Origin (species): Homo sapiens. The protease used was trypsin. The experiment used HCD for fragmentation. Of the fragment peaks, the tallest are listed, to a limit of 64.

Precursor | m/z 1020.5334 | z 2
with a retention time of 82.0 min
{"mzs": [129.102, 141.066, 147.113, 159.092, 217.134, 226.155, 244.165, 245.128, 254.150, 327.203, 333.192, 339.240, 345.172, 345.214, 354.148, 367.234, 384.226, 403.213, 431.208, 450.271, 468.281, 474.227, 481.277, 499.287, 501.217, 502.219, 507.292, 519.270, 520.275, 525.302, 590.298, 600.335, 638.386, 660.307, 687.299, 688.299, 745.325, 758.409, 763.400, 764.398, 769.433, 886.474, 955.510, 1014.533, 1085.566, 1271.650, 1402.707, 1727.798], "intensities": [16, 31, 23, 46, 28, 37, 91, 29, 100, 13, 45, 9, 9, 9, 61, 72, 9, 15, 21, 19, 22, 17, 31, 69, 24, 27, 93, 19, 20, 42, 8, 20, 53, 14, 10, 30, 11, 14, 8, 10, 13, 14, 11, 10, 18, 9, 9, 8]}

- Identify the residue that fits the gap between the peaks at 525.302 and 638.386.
  The distance between the peaks is 113.084, which fits the residue mass of leucine or isoleucine (L/I), 113.084.

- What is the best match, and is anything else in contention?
  (+43.01)-PLLTGLMWAQQGTTPGTPK 99%

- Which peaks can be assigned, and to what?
  y1-H2O at 129.102; b1 at 141.066; y1 at 147.113; immonium W at 159.092; a2 at 226.155; y2 at 244.165; b2 at 254.150; y3-H2O at 327.203; a3 at 339.240; y3 at 345.214; b3 at 367.234; y4-H2O at 384.226; int LMW at 431.208; b4-H2O at 450.271; b4 at 468.281; y5-H2O at 481.277; y5 at 499.287; b5-H2O at 507.292; b5 at 525.302; y6 at 600.335; b6 at 638.386; y8 at 758.409; b7 at 769.433; b8 at 955.510; y11 at 1085.566